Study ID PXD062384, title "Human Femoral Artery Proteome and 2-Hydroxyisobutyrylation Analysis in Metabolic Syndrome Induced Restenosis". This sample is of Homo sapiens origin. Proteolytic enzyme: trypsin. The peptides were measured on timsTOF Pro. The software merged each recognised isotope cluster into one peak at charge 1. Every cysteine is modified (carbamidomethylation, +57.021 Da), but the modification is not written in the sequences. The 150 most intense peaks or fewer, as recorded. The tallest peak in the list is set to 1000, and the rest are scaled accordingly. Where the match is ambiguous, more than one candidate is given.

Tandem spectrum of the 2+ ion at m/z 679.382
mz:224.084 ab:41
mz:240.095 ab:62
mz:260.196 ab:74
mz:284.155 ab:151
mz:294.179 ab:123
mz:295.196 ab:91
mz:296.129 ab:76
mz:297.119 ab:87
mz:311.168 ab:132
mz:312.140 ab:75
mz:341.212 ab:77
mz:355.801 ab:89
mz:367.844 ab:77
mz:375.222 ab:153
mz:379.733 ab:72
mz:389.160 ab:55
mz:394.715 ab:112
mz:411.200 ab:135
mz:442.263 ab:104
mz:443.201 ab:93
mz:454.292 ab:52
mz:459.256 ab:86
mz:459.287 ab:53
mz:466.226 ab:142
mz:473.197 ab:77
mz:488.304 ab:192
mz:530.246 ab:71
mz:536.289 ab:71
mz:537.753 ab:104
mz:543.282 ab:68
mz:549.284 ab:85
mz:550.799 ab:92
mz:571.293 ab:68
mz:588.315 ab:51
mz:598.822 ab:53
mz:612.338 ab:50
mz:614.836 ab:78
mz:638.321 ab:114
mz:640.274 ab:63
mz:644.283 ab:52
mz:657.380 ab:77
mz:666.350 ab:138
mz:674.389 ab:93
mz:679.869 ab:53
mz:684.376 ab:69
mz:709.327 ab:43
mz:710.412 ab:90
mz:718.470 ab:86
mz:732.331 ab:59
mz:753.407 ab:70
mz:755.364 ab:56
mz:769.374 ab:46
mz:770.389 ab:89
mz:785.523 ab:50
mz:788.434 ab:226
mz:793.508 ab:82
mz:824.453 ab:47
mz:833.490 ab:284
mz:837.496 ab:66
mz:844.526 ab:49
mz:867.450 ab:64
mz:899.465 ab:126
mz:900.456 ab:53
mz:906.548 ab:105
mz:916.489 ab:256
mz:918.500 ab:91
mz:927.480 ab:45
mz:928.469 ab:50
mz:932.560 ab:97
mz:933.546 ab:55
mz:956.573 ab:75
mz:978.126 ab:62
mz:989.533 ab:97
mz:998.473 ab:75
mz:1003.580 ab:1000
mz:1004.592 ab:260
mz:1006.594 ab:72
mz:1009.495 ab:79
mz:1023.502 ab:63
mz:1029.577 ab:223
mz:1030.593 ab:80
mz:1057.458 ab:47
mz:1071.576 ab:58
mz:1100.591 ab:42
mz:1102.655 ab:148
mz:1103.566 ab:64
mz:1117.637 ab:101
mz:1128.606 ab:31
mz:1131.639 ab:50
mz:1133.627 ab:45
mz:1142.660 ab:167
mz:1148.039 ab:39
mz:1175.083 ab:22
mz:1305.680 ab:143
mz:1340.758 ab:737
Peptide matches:
* NTLLQNWLDIK 0.90
Formula: C62H100N16O18 | Theoretical neutral mass: 1356.7402 Da | Share of listed intensity explained: 21% | Cleavages seen: 8 of 10 | Taxon: Homo sapiens | Observed mass: 1356.749 Da | Residues the ladder does not order: N1-T2, I10-K11
Interpreted peaks:
m/z 260.196: y2
m/z 375.222: y3
m/z 488.304: y4
m/z 674.389: y5
m/z 788.434: y6
m/z 394.715: y6++
m/z 916.489: y7
m/z 1029.577: y8
m/z 1142.660: y9
m/z 442.263: b4
m/z 684.376: b6
m/z 899.465: y7-NH3
m/z 311.168: b3-H2O
m/z 666.350: b6-H2O